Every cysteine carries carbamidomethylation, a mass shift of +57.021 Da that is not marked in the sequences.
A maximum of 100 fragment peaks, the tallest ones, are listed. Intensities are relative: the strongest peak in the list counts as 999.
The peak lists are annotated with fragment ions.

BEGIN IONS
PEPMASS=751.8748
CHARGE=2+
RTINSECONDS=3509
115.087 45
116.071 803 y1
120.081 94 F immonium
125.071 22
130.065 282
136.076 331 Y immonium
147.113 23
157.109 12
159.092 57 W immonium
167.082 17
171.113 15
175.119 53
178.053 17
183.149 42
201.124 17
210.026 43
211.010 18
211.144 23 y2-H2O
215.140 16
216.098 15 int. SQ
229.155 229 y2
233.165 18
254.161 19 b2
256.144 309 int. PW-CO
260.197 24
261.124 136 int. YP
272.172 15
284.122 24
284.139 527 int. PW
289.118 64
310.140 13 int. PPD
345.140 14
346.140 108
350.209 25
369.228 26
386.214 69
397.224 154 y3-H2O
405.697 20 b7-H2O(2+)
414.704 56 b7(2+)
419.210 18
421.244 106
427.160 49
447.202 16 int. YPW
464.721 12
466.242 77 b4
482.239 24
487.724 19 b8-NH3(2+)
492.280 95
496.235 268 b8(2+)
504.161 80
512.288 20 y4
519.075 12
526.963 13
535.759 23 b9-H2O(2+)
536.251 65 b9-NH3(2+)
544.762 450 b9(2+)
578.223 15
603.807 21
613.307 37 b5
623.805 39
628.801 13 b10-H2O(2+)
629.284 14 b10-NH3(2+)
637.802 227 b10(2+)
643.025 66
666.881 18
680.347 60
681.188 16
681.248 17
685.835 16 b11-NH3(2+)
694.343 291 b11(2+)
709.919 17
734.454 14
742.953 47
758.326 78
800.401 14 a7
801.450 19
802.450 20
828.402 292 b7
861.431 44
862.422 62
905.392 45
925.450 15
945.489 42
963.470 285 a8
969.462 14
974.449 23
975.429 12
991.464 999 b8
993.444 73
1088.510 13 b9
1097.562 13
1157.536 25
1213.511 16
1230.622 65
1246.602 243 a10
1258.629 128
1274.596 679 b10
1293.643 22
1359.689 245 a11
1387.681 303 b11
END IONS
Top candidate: RPPDFSQYPWLP (prob. 99%)
PTMs: none
Formula: C73H99N17O18
Calculated mass: 1501.7354 Da
Precursor error: -0.2 ppm
Intensity explained: 75%
Cleavages seen: 8 of 11
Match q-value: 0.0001
Source protein: 1,4-dihydroxy-2-naphthoyl-CoA synthase (menB, P73495)
Measured neutral mass: 1501.735 Da

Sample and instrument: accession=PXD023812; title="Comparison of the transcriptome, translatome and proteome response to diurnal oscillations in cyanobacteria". The sample material stems from Synechocystis sp. PCC 6803 substr. GT-I. Sample conditions: strain: PCC 6803 substrain GT-I; material: cells; medium: BG-11; setting: turbidostat photobioreactor, artificial day-night light regime, 7% CO2. Proteins were cut into peptides with trypsin. Fragmentation: HCD; instrument: Q Exactive HF.